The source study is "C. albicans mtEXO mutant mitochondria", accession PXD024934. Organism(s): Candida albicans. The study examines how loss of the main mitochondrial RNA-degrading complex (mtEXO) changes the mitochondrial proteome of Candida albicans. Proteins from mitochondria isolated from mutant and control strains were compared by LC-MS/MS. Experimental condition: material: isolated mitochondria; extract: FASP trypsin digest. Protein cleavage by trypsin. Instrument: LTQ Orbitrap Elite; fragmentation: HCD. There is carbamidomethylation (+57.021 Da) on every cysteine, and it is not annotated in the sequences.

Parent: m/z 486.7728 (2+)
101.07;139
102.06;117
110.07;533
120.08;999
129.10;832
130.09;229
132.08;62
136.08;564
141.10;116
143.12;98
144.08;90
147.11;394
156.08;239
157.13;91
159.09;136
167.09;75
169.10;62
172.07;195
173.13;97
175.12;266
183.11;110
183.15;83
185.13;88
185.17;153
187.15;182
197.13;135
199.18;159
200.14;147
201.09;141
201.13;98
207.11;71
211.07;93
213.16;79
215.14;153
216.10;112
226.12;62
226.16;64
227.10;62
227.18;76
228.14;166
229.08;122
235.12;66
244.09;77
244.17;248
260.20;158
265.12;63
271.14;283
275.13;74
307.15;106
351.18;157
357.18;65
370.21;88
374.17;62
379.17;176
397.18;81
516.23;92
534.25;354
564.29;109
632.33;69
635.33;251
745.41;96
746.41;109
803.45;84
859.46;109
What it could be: {"ININELEK": 0.85, "none of these": 0.15}
Modified residues: none
Monoisotopic mass: 971.5288 Da
Precursor mass error: +2.3 ppm
Matched intensity: 20%
Bond coverage: 4 of 7
Neutral mass: 971.531 Da
Order not fixed by the main ion series: N4-E7
Explained peaks:
  102.06 imm(E)
  129.10 y1-H2O
  130.09 y1-NH3
  147.11 y1
  200.14 a2
  228.14 b2
  632.33 y5
  745.41 y6
  859.46 y7